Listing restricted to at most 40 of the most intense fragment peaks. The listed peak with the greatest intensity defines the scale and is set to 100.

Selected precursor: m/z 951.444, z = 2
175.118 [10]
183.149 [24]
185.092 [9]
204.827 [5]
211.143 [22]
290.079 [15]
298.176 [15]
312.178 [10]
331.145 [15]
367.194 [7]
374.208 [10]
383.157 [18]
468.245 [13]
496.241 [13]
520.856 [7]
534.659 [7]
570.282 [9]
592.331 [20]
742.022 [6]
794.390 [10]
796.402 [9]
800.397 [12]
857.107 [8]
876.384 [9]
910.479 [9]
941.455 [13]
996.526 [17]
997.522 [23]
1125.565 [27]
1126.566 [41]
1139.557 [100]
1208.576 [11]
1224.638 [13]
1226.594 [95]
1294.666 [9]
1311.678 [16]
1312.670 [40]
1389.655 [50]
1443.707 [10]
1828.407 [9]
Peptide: GLC(cam)EMSVESLNLQEHR
Confidence: 0.99
Could also be: none in contention
PTMs: carbamidomethylation on C3 | Elemental formula: C77H128N24O28S2 | Intensity explained: 15% | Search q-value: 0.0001 | Protein: CD180 antigen (CD180, Q99467) | Taxon: Homo sapiens | Order not shown by the fragments: G1-C3, E4-M5, S9-L10, N11-E14
Fragment matches:
175.118  y1
312.178  y2
331.145  b3
796.402  y6
996.526  y8
1125.565  y9
1224.638  y10
1311.678  y11

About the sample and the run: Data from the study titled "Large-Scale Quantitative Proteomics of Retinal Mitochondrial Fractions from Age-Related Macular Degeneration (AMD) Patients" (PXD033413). The sample derives from Homo sapiens. Sample conditions: material: retinal pigment epithelium, organelle-enriched fraction; clinical group: early AMD (Minnesota Grading System stage 2). Proteins were digested with trypsin. The peptides were measured on Orbitrap Fusion Lumos.